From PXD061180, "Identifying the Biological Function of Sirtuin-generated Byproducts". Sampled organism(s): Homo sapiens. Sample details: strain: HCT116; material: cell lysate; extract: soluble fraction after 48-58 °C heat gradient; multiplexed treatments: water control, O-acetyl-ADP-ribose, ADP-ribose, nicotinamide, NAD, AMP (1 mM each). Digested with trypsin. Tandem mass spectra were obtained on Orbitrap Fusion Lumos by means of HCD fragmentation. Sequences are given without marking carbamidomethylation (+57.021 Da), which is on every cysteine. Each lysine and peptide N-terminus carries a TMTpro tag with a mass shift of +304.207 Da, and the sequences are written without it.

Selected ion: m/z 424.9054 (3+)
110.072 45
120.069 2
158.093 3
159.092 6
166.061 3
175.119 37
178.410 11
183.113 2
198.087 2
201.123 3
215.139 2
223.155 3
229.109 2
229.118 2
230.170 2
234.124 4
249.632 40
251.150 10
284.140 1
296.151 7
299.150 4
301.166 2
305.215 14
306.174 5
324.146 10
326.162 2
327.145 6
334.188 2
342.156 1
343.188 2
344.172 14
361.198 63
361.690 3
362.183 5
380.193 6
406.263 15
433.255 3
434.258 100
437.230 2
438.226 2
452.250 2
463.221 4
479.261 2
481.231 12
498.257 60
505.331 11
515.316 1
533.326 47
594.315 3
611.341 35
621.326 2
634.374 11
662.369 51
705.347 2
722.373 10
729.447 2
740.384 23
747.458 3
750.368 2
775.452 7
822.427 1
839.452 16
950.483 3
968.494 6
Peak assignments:
110.072 imm. H
158.093 y1-NH3
159.092 imm. W
175.119 y1
201.123 int VE-CO
223.155 int LH-CO
229.118 int VE
249.632 y3++
251.150 int LH
296.151 int HW-CO
305.215 whole tag
306.174 y4++
324.146 int HW
343.188 y2-H2O
344.172 y2-NH3
361.198 y2
361.690 y5-H2O++
362.183 y5-NH3++
380.193 int ELH
406.263 a1
434.258 b1
437.230 int LHW
479.261 int VELH
481.231 y3-NH3
498.257 y3
505.331 a2
515.316 b2-H2O
533.326 b2
594.315 y4-NH3
611.341 y4
634.374 a3
662.369 b3
722.373 y5-H2O
740.384 y5
747.458 a4
775.452 b4
822.427 y6-NH3
839.452 y6
Proposed peptides: {"EVELHWR": "99%"}
Modified residues: only the fixed ones; Calculated mass: 1271.6947 Da; Share of listed intensity explained: 90%; Bonds covered: 6 of 6; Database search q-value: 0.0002; Protein's organism: Homo sapiens